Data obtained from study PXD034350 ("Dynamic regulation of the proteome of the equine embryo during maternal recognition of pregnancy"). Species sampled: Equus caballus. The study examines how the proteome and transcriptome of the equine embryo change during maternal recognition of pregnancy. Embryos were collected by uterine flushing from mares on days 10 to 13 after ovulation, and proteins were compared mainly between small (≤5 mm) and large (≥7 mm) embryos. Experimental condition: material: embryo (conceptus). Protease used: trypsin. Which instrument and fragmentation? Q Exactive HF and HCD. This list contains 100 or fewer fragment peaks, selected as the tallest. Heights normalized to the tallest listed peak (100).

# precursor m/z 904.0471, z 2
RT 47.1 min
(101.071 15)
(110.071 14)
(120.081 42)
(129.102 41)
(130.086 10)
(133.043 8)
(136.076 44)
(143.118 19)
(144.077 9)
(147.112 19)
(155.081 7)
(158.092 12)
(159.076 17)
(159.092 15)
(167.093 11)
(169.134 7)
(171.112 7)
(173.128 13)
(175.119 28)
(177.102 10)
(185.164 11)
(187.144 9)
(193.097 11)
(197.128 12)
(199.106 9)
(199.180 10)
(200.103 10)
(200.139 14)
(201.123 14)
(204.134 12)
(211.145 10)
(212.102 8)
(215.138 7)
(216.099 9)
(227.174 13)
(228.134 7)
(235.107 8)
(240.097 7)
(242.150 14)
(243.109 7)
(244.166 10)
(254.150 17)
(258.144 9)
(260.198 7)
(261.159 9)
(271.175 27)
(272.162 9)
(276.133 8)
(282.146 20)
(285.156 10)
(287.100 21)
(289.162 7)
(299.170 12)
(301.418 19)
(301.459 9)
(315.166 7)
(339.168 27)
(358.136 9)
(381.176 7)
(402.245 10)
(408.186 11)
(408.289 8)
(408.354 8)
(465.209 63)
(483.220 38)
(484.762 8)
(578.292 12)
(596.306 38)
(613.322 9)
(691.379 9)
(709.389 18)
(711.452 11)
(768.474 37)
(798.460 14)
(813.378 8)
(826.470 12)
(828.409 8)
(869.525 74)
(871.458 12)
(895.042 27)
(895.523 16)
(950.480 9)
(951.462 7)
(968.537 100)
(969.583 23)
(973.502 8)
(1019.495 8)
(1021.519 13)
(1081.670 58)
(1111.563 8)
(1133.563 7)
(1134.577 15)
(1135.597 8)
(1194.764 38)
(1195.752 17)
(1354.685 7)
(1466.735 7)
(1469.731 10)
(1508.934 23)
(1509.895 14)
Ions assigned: 175.12 y1 +R | 289.16 y2 +N | 402.25 y3 +L | 711.45 y6 +PLV | 768.47 y7 +G | 869.53 y8 +T | 1081.67 y10 +LV | 1194.76 y11 +L | 1508.93 y15 | 299.17 b2 +[Carbamidomethyl]-QL | 613.32 b6 | 282.15 b2-NH3 | 339.17 b3-NH3 | 483.22 b5-NH3 | 596.31 b6-NH3 | 709.39 b7-NH3 | 158.09 a1 | 271.18 a2 | 895.04 precursor-H2O 2+ | 895.52 precursor-NH3 2+ | 258.14 int LGS | 315.17 int LGSG | 101.07 imm(Q)
Likeliest peptide: [Carbamidomethyl]-QLGSGLLLVTGPLVLNR
Certainty: 30%
Neutral mass: 1806.080 Da